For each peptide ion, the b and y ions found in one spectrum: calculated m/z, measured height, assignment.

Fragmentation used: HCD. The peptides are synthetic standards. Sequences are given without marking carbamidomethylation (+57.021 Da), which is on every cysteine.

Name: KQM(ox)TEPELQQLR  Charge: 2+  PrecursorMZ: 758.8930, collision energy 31
175.119/0.110 "y1"
257.161/0.075 "b2"
288.203/0.036 "y2"
404.196/0.043 "b3"
416.262/0.040 "y3"
442.253/0.045 "y7(2+)"
487.237/0.021 "b8(2+)"
505.244/0.015 "b4"
544.320/0.082 "y4"
634.286/0.096 "b5"
657.404/0.136 "y5"
694.846/0.060 "y11(2+)"
786.447/0.035 "y6"
860.382/0.015 "b7"
883.500/1.000 "y7"
973.466/0.025 "b8"
1012.542/0.179 "y8"
1113.590/0.277 "y9"
1260.625/0.167 "y10"
1342.667/0.015 "b11"
1388.684/0.048 "y11"

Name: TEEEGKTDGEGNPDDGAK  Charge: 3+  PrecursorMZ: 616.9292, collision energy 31
147.113/0.067 "y1"
218.150/0.016 "y2"
231.098/0.890 "b2"
275.171/0.228 "y3"
301.643/0.292 "y6(2+)"
358.664/0.025 "y7(2+)"
360.140/0.111 "b3"
390.198/0.153 "y4"
445.691/0.014 "b8(2+)"
474.201/0.014 "b9(2+)"
489.183/0.037 "b4"
505.225/0.059 "y5"
538.723/0.015 "b10(2+)"
567.233/0.021 "b11(2+)"
602.278/0.783 "y6"
624.255/0.020 "b12(2+)"
652.292/0.040 "y13(2+)"
672.781/0.018 "b13(2+)"
674.299/0.013 "b6"
680.802/0.336 "y14(2+)"
716.321/0.079 "y7"
745.324/0.265 "y15(2+)"
773.342/0.220 "y8"
775.347/0.029 "b7"
809.845/1.000 "y16(2+)"
874.366/0.137 "y17(2+)"
890.374/0.026 "b8"
902.385/0.023 "y9"
947.395/0.010 "b9"
959.406/0.108 "y10"
1074.433/0.074 "y11"
1076.438/0.028 "b10"
1133.459/0.036 "b11"
1175.481/0.106 "y12"
1247.502/0.019 "b12"

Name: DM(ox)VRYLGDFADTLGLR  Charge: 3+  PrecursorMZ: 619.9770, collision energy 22
175.119/0.047 "y1"
263.070/0.072 "b2"
280.182/0.019 "y5(2+)"
288.203/0.043 "y2"
337.695/0.020 "y6(2+)"
345.224/0.457 "y3"
362.138/0.018 "b3"
373.214/0.048 "y7(2+)"
397.697/0.056 "b6(2+)"
426.208/0.039 "b7(2+)"
446.748/0.153 "y8(2+)"
458.309/0.292 "y4"
483.721/0.346 "b8(2+)"
504.261/0.014 "y9(2+)"
557.255/0.430 "b9(2+)"
559.356/0.333 "y5"
592.774/0.344 "b10(2+)"
650.287/0.185 "b11(2+)"
674.383/1.000 "y6"
681.302/0.057 "b5"
700.811/0.333 "b12(2+)"
745.420/0.538 "y7"
757.353/0.041 "b13(2+)"
785.864/0.023 "b14(2+)"
794.387/0.147 "b6"
798.431/0.131 "y14(2+)"
851.408/0.099 "b7"
892.489/0.113 "y8"
966.435/0.549 "b8"
1007.516/0.037 "y9"
1064.537/0.086 "y10"
1113.503/0.164 "b9"
1184.541/0.048 "b10"
1299.567/0.040 "b11"

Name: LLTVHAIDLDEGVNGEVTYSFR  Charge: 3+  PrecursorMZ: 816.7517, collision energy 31
175.119/0.185 "y1"
227.175/0.105 "b2"
322.187/0.068 "y2"
328.223/0.059 "b3"
409.219/0.299 "y3"
432.253/0.041 "b8(2+)"
546.308/0.063 "b10(2+)"
564.350/0.118 "b5"
572.283/0.282 "y4"
635.388/0.233 "b6"
639.340/0.043 "b12(2+)"
673.330/0.814 "y5"
748.472/0.198 "b7"
772.399/0.661 "y6"
774.407/0.099 "b15(2+)"
863.499/0.338 "b8"
901.441/0.146 "y7"
958.463/0.692 "y8"
976.583/0.146 "b9"
1072.506/1.000 "y9"
1091.609/0.365 "b10"
1171.574/0.075 "y10"
1220.652/0.120 "b11"
1228.596/0.068 "y11"
1277.674/0.519 "b12"
1376.742/0.098 "b13"

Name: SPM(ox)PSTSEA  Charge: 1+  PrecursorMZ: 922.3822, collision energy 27
185.092/0.022 "b2"
219.098/0.006 "y2"
306.130/0.011 "y3"
332.127/0.072 "b3"
407.177/0.021 "y4"
429.180/0.039 "b4"
494.209/0.019 "y5"
516.212/0.119 "b5"
591.262/1.000 "y6"
617.260/0.123 "b6"
704.292/0.065 "b7"
738.297/0.179 "y7"
833.335/0.151 "b8"
835.350/0.069 "y8"

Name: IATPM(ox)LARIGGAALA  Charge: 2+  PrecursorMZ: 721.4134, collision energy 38
185.128/1.000 "b2"
203.139/0.336 "y2"
286.176/0.156 "b3"
578.829/0.097 "y12(2+)"
584.829/0.023 "b12(2+)"
620.348/0.020 "b13(2+)"
728.441/0.123 "y8"
799.478/0.218 "y9"
870.487/0.043 "b8"
912.562/0.360 "y10"
1059.598/0.107 "y11"
1097.614/0.024 "b11"
1156.651/0.211 "y12"
1168.651/0.037 "b12"
1239.688/0.089 "b13"
1257.698/0.028 "y13"
1328.735/0.029 "y14"

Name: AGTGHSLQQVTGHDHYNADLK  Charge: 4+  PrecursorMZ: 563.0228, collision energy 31
129.066/0.179 "b2"
147.113/0.373 "y1"
260.197/0.923 "y2"
312.659/0.058 "b7(2+)"
376.688/0.177 "b8(2+)"
424.194/0.085 "b5"
424.199/0.085 "y11(3+)"
440.717/0.193 "b9(2+)"
457.221/0.060 "y12(3+)"
511.226/0.068 "b6"
556.760/0.186 "y9(2+)"
560.304/0.090 "y5"
563.929/0.399 "b16(3+)"
585.270/0.306 "y10(2+)"
609.299/0.066 "y16(3+)"
624.310/0.262 "b7"
635.794/1.000 "y11(2+)"
654.985/0.129 "y17(3+)"
685.328/0.564 "y12(2+)"
695.329/0.073 "b14(2+)"
707.675/0.153 "y19(3+)"
723.367/0.144 "y6"
726.682/0.335 "y20(3+)"
749.358/0.129 "y13(2+)"
752.369/0.425 "b8"
880.427/0.230 "b9"
975.453/0.101 "y8"

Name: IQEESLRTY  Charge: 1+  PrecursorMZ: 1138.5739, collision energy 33
242.150/0.438 "b2"
283.129/0.081 "y2"
371.193/0.338 "b3"
439.230/0.147 "y3"
500.235/0.234 "b4"
552.314/0.209 "y4"
587.267/0.256 "b5"
639.346/0.910 "y5"
700.351/0.118 "b6"
768.389/0.939 "y6"
856.452/1.000 "b7"
897.431/0.145 "y7"
957.500/0.279 "b8"
1025.490/0.090 "y8"